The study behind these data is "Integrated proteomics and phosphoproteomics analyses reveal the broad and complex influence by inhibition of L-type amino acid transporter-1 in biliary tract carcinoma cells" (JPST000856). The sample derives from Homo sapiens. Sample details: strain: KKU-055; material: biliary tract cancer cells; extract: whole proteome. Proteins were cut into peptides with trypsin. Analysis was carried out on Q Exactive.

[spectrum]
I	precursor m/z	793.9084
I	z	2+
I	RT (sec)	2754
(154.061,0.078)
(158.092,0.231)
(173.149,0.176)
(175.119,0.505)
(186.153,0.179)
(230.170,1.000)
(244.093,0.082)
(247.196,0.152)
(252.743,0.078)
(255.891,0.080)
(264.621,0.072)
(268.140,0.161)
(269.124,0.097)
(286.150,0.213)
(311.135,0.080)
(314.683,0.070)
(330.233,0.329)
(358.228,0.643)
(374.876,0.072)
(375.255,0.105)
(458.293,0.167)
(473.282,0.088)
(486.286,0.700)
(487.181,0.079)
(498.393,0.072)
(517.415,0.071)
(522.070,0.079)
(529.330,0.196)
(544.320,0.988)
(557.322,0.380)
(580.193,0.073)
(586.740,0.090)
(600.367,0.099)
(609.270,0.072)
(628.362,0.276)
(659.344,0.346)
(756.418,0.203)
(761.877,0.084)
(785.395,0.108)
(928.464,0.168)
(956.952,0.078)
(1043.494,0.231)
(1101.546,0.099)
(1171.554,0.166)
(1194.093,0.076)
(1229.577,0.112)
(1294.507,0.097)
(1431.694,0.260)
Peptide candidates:
#1 [+229.1629]-QQAAQGDDAGLQR (0.99)
Calculated monoisotopic mass: 1585.8011 Da
Precursor error: +0.7 ppm
Share of listed intensity explained: 73%
Bonds covered: 10 of 12
From protein: Utrophin (UTRN, P46939)
Taxon: Homo sapiens
Measured neutral mass: 1585.802 Da
Annotated peaks: 158.09 y1-NH3, 175.12 y1, 230.17 intact tag, 244.09 int DAG, 286.15 y2-NH3, 330.23 a1, 358.23 b1, 458.29 a2, 473.28 y4, 486.29 b2, 529.33 a3, 544.32 y5, 557.32 b3, 600.37 a4, 628.36 b4, 659.34 y6, 756.42 b5, 785.40 prec-NH3++, 928.46 b7, 1043.49 b8, 1171.55 b10, 1229.58 y12